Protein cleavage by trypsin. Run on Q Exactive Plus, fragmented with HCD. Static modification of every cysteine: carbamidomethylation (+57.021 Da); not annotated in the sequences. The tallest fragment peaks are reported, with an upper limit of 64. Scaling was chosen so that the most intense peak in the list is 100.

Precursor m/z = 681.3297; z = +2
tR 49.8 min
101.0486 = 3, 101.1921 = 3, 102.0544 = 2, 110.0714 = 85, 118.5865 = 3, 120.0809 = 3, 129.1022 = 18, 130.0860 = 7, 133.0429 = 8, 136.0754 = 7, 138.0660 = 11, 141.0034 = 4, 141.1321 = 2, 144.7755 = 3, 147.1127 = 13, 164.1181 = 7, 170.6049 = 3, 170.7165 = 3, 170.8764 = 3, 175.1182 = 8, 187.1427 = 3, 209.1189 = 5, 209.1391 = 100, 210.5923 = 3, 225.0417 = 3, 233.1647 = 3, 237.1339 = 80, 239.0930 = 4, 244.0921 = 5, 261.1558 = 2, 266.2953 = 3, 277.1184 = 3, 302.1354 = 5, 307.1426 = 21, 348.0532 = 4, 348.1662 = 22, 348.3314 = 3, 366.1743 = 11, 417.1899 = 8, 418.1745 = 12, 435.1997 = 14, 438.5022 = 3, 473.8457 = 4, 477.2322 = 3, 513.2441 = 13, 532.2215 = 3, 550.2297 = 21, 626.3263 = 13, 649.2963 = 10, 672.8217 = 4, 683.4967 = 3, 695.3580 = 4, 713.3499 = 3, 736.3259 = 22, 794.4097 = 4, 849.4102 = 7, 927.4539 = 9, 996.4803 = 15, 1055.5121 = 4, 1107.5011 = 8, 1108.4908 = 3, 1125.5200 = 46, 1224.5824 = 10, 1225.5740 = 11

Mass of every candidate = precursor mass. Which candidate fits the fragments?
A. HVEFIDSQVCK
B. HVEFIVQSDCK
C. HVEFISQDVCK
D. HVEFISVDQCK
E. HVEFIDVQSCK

D - HVEFISVDQCK. Matches (b and y ions) = 12 for A, 12 for B, 14 for C, 16 for D and 12 for E.

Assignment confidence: confident
Interpreted peaks: 209.14 -> a2; 110.07 -> immonium H; 237.13 -> b2; 1125.52 -> y9; 348.17 -> b3-H2O; 736.33 -> y6; 307.14 -> y2; 550.23 -> y4; 129.10 -> y1-H2O; 996.48 -> y8; 435.20 -> y3; 147.11 -> y1; 626.33 -> b5; 513.24 -> b4; 418.17 -> y3-NH3; 366.17 -> b3; 1224.58 -> y10; 649.30 -> y5; 927.45 -> b8; 133.04 -> immonium C(cam); 417.19 -> y3-H2O; 1107.50 -> y9-H2O; 849.41 -> y7; 130.09 -> y1-NH3; 244.09 -> int(DQ); 302.14 -> int(SVD); 672.82 -> precursor-NH3 2+; 794.41 -> b7-H2O; 1055.51 -> b9; 1108.49 -> y9-NH3; 120.08 -> immonium F; 277.12 -> int(EF); 532.22 -> y4-H2O; 477.23 -> int(EFIS); 102.05 -> immonium E